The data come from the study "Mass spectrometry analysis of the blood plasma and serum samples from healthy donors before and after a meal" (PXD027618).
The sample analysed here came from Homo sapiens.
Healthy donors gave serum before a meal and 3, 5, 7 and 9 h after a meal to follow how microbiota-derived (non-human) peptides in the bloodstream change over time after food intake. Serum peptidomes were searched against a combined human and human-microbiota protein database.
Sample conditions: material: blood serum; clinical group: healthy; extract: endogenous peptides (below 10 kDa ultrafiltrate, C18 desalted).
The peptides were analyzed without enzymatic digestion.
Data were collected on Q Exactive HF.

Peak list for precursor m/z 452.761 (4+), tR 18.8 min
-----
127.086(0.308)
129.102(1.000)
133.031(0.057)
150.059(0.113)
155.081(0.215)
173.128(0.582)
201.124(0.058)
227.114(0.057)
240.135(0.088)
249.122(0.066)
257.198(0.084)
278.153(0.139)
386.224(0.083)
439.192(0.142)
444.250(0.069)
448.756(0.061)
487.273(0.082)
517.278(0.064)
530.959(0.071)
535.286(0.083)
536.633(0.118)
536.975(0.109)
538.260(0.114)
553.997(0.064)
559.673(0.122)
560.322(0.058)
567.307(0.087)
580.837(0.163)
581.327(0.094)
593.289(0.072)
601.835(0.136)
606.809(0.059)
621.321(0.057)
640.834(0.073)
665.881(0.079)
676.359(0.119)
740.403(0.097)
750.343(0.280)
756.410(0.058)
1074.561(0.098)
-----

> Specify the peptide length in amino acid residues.
A total of 15 residues.

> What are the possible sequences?
SLKKAFSRQNIEKKM - 99%

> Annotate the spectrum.
150.059 (y1), 173.128 (a2), 201.124 (b2), 278.153 (y2), 517.278 (y4-H2O), 535.286 (y4), 536.633 (y13 3+), 536.975 (y13 3+ M+1), 567.307 (y9 2+), 580.837 (b10 2+), 640.834 (y10 2+), 676.359 (y11 2+), 740.403 (y12 2+)

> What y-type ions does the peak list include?
y1, y2, y4, y9, y10, y11, y12 and y13.

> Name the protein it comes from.
Caveolae-associated protein 2 (CAVIN2, O95810), residues 241 to 255.